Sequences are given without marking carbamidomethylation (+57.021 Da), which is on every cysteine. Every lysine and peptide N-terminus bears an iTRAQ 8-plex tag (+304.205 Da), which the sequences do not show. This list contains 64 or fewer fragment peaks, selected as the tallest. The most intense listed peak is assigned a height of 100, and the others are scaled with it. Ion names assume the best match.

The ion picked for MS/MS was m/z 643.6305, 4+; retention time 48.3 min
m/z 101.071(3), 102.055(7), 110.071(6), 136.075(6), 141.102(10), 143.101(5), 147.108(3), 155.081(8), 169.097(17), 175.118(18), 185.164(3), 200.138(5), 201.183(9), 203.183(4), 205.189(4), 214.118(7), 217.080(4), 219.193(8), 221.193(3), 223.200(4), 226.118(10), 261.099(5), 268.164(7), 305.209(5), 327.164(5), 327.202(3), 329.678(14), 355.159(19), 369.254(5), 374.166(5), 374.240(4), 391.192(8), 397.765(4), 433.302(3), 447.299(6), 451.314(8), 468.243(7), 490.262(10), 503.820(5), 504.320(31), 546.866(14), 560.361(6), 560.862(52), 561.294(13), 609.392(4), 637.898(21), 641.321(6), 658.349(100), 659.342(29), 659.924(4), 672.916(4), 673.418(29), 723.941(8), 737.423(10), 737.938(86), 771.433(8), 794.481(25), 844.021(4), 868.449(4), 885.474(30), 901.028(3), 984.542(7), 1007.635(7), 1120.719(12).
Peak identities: 175.118 = y1, 391.192 = y3, 490.262 = y4, 561.294 = y5, 658.349 = y6, 329.678 = y6²⁺, 771.433 = y7, 885.474 = y8, 984.542 = y9, 369.254 = b1²⁺, 397.765 = b2²⁺, 447.299 = b3²⁺, 1007.635 = b4, 504.320 = b4²⁺, 1120.719 = b5, 560.862 = b5²⁺, 609.392 = b6²⁺, 637.898 = b7²⁺, 673.418 = b8²⁺, 737.938 = b9²⁺, 794.481 = b10²⁺, 844.021 = b11²⁺, 901.028 = b12²⁺, 374.166 = y3-NH3, 641.321 = y6-NH3, 868.449 = y8-NH3, 141.102 = int. PA-CO, 155.081 = int. PG, 169.097 = int. PA, 214.118 = int. VN, 217.080 = int. SE, 226.118 = int. PGA, 268.164 = int. LPG, 327.202 = int. VNL, 355.159 = int. PGAE, 468.243 = int. PGAEL, 102.055 = imm. E, 305.209 = whole tag
Putative IDs:
1. KGVNLPGAELVNLPAVSER - near certain
Modified residues: only the fixed ones | Formula: C100[13C]14H195N31[15N]2O33 | Precursor error: -3.0 ppm | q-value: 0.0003 | Stretches of unproven order: S17-E18

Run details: Digest: trypsin. The spectra were recorded on Q Exactive.